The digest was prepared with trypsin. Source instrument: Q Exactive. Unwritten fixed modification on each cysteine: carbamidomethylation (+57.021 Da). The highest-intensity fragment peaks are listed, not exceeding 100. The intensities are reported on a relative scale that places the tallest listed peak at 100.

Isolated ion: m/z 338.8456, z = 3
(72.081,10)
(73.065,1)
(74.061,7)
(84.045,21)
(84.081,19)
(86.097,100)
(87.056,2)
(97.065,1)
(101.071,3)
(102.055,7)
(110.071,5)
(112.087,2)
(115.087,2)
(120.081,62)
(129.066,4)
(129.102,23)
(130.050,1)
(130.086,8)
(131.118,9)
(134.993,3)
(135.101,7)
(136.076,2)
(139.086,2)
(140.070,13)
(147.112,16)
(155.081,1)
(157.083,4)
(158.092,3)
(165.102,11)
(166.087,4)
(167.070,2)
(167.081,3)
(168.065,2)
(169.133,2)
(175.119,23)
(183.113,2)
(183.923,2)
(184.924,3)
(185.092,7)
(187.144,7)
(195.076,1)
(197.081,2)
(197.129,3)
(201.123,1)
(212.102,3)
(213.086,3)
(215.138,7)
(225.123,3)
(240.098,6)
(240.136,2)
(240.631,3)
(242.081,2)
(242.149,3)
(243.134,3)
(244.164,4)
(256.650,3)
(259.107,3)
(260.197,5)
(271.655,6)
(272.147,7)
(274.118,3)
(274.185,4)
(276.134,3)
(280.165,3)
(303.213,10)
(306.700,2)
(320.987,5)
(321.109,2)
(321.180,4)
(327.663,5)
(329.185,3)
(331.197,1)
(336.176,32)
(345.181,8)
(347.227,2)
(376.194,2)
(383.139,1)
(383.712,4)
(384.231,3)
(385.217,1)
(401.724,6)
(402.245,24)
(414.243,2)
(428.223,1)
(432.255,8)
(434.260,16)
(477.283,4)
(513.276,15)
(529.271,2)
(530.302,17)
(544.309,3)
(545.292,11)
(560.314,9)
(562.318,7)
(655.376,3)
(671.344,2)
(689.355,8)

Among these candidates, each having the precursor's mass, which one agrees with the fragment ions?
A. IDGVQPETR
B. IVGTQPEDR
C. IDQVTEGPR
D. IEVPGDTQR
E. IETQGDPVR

E, i.e. IETQGDPVR. Match counts for b and y ions: 2 for A, 1 for B, 2 for C, 2 for D and 6 for E.

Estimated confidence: probable, 95%
Peak identities: {"72.081": "imm(V)", "74.061": "imm(T)", "84.045": "imm(E-H2O)", "86.097": "imm(L/I)", "101.071": "imm(Q)", "102.055": "imm(E)", "112.087": "imm(R-NH3)", "158.092": "y1-NH3", "175.119": "y1", "215.138": "a2", "225.123": "b2-H2O", "243.134": "b2", "272.147": "y5(2+)", "274.185": "y2", "327.663": "y6-NH3(2+)", "336.176": "y6(2+)", "671.344": "y6"}